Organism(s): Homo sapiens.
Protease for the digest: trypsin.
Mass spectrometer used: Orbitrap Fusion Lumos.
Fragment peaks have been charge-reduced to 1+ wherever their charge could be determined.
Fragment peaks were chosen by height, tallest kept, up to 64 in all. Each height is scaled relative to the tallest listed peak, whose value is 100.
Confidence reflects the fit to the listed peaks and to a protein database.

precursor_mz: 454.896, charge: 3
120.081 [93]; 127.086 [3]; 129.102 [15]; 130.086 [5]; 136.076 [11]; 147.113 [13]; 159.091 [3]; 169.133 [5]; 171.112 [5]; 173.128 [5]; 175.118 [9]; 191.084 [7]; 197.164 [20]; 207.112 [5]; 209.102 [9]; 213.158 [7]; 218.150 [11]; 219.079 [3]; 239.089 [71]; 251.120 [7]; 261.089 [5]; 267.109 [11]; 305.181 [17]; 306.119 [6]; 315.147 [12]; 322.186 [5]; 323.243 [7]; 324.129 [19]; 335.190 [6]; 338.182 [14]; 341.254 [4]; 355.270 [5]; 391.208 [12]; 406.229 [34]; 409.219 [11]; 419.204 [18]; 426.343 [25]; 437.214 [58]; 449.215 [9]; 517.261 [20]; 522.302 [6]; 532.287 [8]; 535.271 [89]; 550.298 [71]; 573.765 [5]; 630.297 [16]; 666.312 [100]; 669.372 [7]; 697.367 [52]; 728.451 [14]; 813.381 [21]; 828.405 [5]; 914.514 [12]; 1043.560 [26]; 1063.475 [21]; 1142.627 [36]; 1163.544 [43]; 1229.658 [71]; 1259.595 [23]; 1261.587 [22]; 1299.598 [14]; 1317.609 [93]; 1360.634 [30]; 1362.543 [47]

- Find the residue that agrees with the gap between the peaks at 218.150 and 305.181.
  The two peaks differ by 87.031; this matches serine (S), residue mass 87.032.

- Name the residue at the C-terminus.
  Lysine (K)

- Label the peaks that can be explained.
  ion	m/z
y1+	147.113
y2+	218.150
y3+	305.181
y4+	406.229
y5+	535.271
y6+	666.312
y7+	813.381
b2+	267.109
b3+	324.129
b4+	437.214
b5+	550.298
b6+	697.367
b7+	828.405
y1-H2O+	129.102
y1-NH3+	130.086
y5-H2O+	517.261
b3-H2O+	306.119
b4-H2O+	419.204
b5-H2O+	532.287
a4+	409.219
a5+	522.302
a6+	669.372
precursor-NH3+++	449.215
int. GL	171.112
int. ME	261.089
Imm-F	120.081

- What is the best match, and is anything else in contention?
  1. EHGLIFMETSAK | firm, 99%

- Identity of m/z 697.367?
  m/z 697.367, ion b6+, the first 6 residues (EHGLIF), charge 1+.

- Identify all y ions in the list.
  y1, y2, y3, y4, y5, y6 and y7.

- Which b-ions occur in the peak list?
  b2, b3, b4, b5, b6 and b7.

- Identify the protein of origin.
  Ras-related protein Rab-2A (RAB2A, P61019), residues 140 to 151 (not unique: other genes encoding it, 1).